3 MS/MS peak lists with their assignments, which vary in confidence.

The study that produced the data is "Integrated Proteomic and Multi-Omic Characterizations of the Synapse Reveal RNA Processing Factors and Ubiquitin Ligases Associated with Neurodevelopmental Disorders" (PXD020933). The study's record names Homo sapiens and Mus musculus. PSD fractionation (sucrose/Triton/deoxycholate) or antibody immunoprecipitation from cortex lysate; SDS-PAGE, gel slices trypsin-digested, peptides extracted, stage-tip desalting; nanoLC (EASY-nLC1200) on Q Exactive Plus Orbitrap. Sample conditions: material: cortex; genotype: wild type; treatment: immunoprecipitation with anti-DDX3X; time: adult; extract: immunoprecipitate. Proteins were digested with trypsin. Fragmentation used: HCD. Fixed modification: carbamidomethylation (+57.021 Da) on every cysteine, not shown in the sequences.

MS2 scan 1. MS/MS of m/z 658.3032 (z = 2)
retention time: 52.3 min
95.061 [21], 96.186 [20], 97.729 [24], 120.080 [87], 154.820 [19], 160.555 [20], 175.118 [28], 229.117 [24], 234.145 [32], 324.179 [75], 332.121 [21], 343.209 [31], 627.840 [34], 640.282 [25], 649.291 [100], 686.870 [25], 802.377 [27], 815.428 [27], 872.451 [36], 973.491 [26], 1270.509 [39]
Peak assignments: none
Shortlist: no peptide assigned

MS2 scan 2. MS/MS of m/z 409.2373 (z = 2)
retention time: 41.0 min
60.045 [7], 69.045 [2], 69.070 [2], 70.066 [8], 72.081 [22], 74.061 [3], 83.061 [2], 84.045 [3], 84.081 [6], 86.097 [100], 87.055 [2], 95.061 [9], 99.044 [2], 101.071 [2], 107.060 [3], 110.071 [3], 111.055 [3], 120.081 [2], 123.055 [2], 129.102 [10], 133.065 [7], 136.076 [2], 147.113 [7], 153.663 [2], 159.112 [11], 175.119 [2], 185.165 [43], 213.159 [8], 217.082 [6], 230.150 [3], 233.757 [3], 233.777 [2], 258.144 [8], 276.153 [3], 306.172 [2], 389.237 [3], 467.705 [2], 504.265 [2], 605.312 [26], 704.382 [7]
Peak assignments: y1 +K at 147.113, y2 +E at 276.153, y3 +I at 389.237, y5 +DT at 605.312, y6 +V at 704.382, b2 +LV at 213.159, y1-H2O at 129.102, y2-H2O at 258.144, a2 at 185.165, DT internal at 217.082, imm(V) at 72.081, imm(T) at 74.061, imm(E-H2O) at 84.045, imm(K-NH3) at 84.081, imm(L/I) at 86.097
Shortlist: {"LVDTIEK": "leaning, 75%"}

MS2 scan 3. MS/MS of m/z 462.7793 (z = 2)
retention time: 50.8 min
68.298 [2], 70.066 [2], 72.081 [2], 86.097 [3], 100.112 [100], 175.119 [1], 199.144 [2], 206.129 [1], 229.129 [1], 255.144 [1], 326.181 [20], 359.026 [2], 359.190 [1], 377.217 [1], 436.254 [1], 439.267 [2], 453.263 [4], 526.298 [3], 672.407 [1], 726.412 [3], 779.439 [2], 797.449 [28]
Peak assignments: y4 at 526.298, y6 +TV at 726.412, b2 +VV at 199.144, y4-NH3²⁺ at 255.144, imm(V) at 72.081, imm(L/I) at 86.097
Shortlist: {"VVTVHLEK": "doubtful, 35%"}